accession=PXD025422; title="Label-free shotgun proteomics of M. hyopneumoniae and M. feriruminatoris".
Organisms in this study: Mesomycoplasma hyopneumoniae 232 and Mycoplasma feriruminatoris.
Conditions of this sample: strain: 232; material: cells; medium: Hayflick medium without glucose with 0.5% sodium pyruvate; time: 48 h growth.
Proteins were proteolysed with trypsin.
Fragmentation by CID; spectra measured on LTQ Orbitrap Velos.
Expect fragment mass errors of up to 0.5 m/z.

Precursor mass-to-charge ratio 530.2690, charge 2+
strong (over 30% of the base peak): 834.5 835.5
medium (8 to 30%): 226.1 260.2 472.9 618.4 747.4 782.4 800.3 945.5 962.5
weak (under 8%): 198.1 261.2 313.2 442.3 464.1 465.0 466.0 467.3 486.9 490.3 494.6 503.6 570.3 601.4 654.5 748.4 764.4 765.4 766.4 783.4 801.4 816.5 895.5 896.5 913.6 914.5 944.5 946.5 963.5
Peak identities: y7 834.5; y7 isotope 835.5; y8-H2O++ 472.9; b2 226.1; y2 260.2; b7 800.3; y8 962.5; b7-H2O 782.4; y6 747.4; y8-NH3 945.5; y5 618.4; b7 isotope 801.4; y4 490.3; y8 isotope 963.5; b4 442.3; y6 isotope 748.4; y5-NH3 601.4; a2 198.1; b8 913.6; y7-H2O 816.5; b5 570.3; b3 313.2; b8-NH3 896.5; y8-H2O 944.5; b8-H2O 895.5; y8-NH3 isotope 946.5
Likeliest peptide: PQSEQTEIK
Reliability: 99%
Other candidates: none
Mods: none; Elemental formula: C44H74N12O18; Calculated mass: 1058.5244 Da; Precursor mass error: -0.9 ppm; Explained intensity: 84%; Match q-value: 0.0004; From protein: P146 adhesin like-protein, p97 paralog (p146, Q5ZZM3); Species: Mesomycoplasma hyopneumoniae; Residues the ladder does not order: T6-E7